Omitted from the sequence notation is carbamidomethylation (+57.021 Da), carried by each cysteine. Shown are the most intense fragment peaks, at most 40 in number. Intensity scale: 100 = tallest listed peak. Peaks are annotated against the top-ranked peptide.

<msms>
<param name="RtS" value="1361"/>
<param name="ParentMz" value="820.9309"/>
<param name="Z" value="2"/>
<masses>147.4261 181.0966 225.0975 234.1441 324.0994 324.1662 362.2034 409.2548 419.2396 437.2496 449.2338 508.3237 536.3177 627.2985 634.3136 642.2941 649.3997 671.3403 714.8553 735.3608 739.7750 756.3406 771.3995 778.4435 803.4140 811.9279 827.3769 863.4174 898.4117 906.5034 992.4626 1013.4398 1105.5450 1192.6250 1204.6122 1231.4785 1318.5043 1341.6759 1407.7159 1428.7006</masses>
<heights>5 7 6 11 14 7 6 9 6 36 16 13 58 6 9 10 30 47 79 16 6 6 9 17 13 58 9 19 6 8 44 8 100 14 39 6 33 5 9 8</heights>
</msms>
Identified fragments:
y2: 234.1441
y3: 362.2034
y4: 449.2338
y6: 634.3136
y7: 735.3608
y8: 863.4174
y9: 992.4626
y10: 1105.5450
y11: 1204.6122
y12: 1341.6759
y12++: 671.3403
y13: 1428.7006
y13++: 714.8553
y14++: 771.3995
b4: 437.2496
b5: 536.3177
b6: 649.3997
b7: 778.4435
b8: 906.5034
b11: 1192.6250
b13: 1407.7159
b4-H2O: 419.2396
a4: 409.2548
a5: 508.3237
p-H2O++: 811.9279
int SH: 225.0975
int SHV: 324.1662
Ranked matches:
1. VLSHVIEQTNASQSK (confidence 0.99)
Elemental formula: C69H117N21O25 | Mass error: -3.5 ppm | Matched intensity: 84% | Bonds covered: 12 of 14 | Precursor neutral mass: 1639.847 Da

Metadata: Ions fragmented via HCD. Origin: chemical peptide synthesis.